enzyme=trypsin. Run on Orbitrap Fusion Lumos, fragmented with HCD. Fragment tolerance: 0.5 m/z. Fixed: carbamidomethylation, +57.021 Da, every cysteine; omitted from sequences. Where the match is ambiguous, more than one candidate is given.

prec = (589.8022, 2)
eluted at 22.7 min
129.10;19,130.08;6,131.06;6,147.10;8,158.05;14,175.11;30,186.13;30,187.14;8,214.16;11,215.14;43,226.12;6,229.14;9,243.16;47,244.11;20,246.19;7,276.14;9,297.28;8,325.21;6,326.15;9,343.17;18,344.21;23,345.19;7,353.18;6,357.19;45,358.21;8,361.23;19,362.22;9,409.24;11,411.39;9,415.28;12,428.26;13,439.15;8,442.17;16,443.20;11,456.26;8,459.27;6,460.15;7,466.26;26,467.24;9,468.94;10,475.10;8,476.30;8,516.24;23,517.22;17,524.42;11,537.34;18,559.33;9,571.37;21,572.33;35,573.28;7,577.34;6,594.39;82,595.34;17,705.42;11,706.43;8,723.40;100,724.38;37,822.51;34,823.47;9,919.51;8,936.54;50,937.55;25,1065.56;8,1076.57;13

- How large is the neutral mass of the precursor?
  In daltons, 1177.590, from (m/z − 1.00728) × 2.

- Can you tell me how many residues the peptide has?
  Number of residues: 11.

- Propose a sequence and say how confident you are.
  LENVEGAGPHR (very high, 99%)

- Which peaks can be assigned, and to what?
  175.11 -> y1, 215.14 -> a2, 226.12 -> b2-NH3, 243.16 -> b2, 353.18 -> y7-H2O++, 357.19 -> b3, 358.21 -> b3 13C, 409.24 -> y3, 428.26 -> a4, 439.15 -> b4-NH3, 456.26 -> b4, 466.26 -> y4, 467.24 -> y4 13C, 468.94 -> y9++, 537.34 -> y5, 577.34 -> y6-NH3, 594.39 -> y6, 595.34 -> y6 13C, 705.42 -> y7-H2O, 723.40 -> y7, 724.38 -> y7 13C, 822.51 -> y8, 823.47 -> y8 13C, 919.51 -> y9-NH3, 936.54 -> y9, 937.55 -> y9 13C, 1065.56 -> y10